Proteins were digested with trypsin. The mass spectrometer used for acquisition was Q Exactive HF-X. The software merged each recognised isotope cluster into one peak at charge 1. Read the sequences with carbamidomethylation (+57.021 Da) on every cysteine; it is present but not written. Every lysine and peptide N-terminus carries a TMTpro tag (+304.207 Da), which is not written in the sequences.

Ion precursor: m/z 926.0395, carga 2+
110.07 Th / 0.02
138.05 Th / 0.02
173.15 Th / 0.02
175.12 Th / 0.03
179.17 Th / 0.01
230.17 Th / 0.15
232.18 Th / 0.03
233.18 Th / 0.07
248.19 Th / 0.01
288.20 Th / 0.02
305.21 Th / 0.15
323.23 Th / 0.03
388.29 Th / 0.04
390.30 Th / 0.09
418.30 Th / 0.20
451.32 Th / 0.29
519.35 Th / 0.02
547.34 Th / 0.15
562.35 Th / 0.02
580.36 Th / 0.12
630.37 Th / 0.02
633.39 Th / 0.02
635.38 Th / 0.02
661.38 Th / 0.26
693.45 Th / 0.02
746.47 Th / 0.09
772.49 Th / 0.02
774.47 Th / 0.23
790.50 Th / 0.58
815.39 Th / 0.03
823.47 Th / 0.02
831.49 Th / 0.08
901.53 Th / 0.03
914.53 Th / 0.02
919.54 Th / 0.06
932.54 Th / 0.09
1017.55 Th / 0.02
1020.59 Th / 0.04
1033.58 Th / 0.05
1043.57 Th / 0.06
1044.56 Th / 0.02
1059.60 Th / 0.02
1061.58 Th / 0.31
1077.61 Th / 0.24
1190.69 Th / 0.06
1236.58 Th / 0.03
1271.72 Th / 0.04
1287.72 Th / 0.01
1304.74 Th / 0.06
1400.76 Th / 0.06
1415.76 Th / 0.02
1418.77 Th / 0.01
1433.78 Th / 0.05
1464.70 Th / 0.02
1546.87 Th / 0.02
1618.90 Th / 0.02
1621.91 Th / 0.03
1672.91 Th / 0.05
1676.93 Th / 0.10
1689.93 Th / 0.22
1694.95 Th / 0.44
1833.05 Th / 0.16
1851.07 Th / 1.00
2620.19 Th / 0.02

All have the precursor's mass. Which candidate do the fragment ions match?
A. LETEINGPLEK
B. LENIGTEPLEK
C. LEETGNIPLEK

Best fit: B
In terms of matched b and y ions, the counts are 11 for A, 19 for B and 11 for C.

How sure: very high
Peaks accounted for:
y1	451.32
y2	580.36
y3	693.45
y4	790.50
y5	919.54
y6	1020.59
y7	1077.61
y8	1190.69
y9	1304.74
y10	1433.78
b1	418.30
b2	547.34
b3	661.38
b4	774.47
b5	831.49
b6	932.54
b7	1061.58
b9	1271.72
b10	1400.76
y2-H2O	562.35
y4-H2O	772.49
y5-H2O	901.53
y7-H2O	1059.60
y9-NH3	1287.72
y10-H2O	1415.76
b6-H2O	914.53
b7-H2O	1043.57
b7-NH3	1044.56
a1	390.30
a2	519.35
a3	633.39
a4	746.47
a7	1033.58
prec	1851.07
tag ion	305.21